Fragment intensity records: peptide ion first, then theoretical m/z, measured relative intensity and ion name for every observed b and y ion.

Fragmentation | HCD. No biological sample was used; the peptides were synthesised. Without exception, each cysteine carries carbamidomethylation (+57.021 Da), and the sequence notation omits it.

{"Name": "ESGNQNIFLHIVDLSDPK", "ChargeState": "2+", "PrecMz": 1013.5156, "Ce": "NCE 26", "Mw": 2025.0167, "mz": [147.11, 244.17, 359.19, 446.22, 516.20, 559.31, 630.25, 674.34, 743.33, 773.40, 819.95, 886.49, 890.40, 891.94, 905.48, 948.99, 1003.48, 1023.55, 1136.63, 1140.54, 1253.63, 1283.70, 1352.70, 1396.78, 1467.72, 1510.83, 1580.81, 1782.87], "intensity": [20, 999, 20, 40, 20, 140, 20, 50, 40, 50, 10, 40, 10, 20, 30, 20, 20, 110, 50, 40, 30, 110, 20, 30, 40, 20, 10, 110], "assignment": ["y1", "y2", "y3", "y4", "b5", "y5", "b6", "y6", "b7", "y7", "y14^2+", "y8", "b8", "b16^2+", "y16^2+", "y17^2+", "b9", "y9", "y10", "b10", "b11", "y11", "b12", "y12", "b13", "y13", "b14", "b16"]}

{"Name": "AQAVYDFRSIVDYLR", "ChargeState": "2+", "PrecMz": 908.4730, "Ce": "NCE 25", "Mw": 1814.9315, "mz": [175.12, 200.10, 271.14, 288.20, 370.21, 451.27, 566.29, 584.83, 642.34, 648.30, 665.36, 683.34, 723.87, 764.88, 808.93, 865.48, 872.95, 951.47, 1365.68, 1528.74], "intensity": [140, 50, 80, 10, 50, 959, 30, 999, 30, 50, 10, 20, 10, 20, 40, 60, 20, 30, 430, 30], "assignment": ["y1", "b2", "b3", "y2", "b4", "y3", "y4", "y9^2+", "y10^2+", "b6", "y5", "b12^2+", "y11^2+", "b13^2+", "y13^2+", "y7", "y14^2+", "b8", "b12", "b13"]}

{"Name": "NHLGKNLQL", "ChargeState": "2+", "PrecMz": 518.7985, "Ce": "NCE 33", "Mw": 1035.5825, "mz": [132.10, 252.11, 260.16, 332.68, 365.19, 373.24, 389.22, 422.21, 453.25, 461.78, 487.29, 550.31, 615.38, 664.35, 672.40, 777.44, 785.49, 905.50], "intensity": [60, 999, 120, 10, 340, 20, 140, 180, 90, 130, 40, 80, 30, 70, 320, 150, 290, 20], "assignment": ["y1", "b2", "y2", "b6^2+", "b3", "y3", "b7^2+", "b4", "b8^2+", "y8^2+", "y4", "b5", "y5", "b6", "y6", "b7", "y7", "b8"]}

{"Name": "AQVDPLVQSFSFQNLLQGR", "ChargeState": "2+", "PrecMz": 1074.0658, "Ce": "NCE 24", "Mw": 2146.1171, "mz": [175.12, 200.10, 232.14, 299.17, 360.20, 414.20, 473.28, 511.25, 586.37, 624.34, 700.41, 712.87, 723.40, 762.40, 828.47, 851.46, 867.47, 924.98, 938.49, 974.52, 975.54, 1038.55, 1062.57, 1085.56, 1172.59, 1209.64, 1296.67, 1319.66, 1424.73, 1447.72, 1523.80, 1561.76, 1636.88, 1674.85, 1733.93, 1787.93, 1848.96, 1915.99, 1948.03], "intensity": [60, 569, 420, 150, 380, 300, 280, 50, 110, 350, 200, 20, 829, 30, 190, 300, 999, 160, 100, 80, 220, 10, 430, 90, 40, 230, 490, 20, 769, 30, 200, 20, 30, 40, 210, 30, 70, 20, 20], "assignment": ["y1", "b2", "y2", "b3", "y3", "b4", "y4", "b5", "y5", "b6", "y6", "y12^2+", "b7", "y13^2+", "y7", "b8", "y15^2+", "y16^2+", "b9", "y17^2+", "y8", "y18^2+", "y9", "b10", "b11", "y10", "y11", "b12", "y12", "b13", "y13", "b14", "y14", "b15", "y15", "b16", "y16", "b17", "y17"]}